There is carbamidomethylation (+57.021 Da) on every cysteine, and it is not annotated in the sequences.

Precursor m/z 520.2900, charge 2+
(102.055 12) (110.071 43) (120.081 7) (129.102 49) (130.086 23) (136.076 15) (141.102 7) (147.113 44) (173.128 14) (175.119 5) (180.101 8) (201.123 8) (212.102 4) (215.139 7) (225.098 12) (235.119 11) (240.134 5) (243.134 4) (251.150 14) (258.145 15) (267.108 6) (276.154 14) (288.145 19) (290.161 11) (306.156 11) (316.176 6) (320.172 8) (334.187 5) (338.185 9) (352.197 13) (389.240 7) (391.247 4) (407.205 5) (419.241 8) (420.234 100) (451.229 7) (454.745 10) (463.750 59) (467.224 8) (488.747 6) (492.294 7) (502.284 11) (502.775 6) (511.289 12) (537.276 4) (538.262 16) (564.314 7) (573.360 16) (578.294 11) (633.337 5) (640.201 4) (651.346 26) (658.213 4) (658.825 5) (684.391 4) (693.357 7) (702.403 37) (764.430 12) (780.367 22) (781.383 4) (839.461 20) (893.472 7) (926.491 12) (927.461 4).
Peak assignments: 420.23 y7 2+, 463.75 y8 2+, 129.10 y1-H2O, 147.11 y1, 110.07 immonium H, 702.40 y6, 651.35 b6, 130.09 y1-NH3, 839.46 y7, 538.26 b5, 573.36 y5, 258.15 y2-H2O, 276.15 y2, 173.13 a2, 102.06 immonium E, 511.29 precursor-H2O 2+, 926.49 y8, 764.43 b7, 225.10 internal SH, 454.75 y8-H2O 2+, 338.19 b3, 201.12 b2, 320.17 b3-H2O, 467.22 b4, 893.47 b8, 451.23 internal HEAL, 389.24 y3, 215.14 internal LE-CO, 267.11 internal HE, 633.34 b6-H2O, 684.39 y6-H2O, 243.13 internal LE
Best match: LSHEALLEK
Conf.: confident, 99%
Monoisotopic mass: 1038.5710 Da
Error: -5.3 ppm
Share of listed intensity explained: 71%
Backbone bonds with an ion: 8 of 8
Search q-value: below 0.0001
Neutral mass: 1038.565 Da

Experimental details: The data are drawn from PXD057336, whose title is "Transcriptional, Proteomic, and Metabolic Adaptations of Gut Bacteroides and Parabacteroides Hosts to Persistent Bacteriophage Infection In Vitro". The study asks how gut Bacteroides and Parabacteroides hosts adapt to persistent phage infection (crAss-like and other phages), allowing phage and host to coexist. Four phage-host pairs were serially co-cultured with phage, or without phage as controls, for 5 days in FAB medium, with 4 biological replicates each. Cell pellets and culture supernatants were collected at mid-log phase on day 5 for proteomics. The proteins were cleaved with trypsin. Acquisition details: instrument Orbitrap Exploris 480, fragmentation HCD.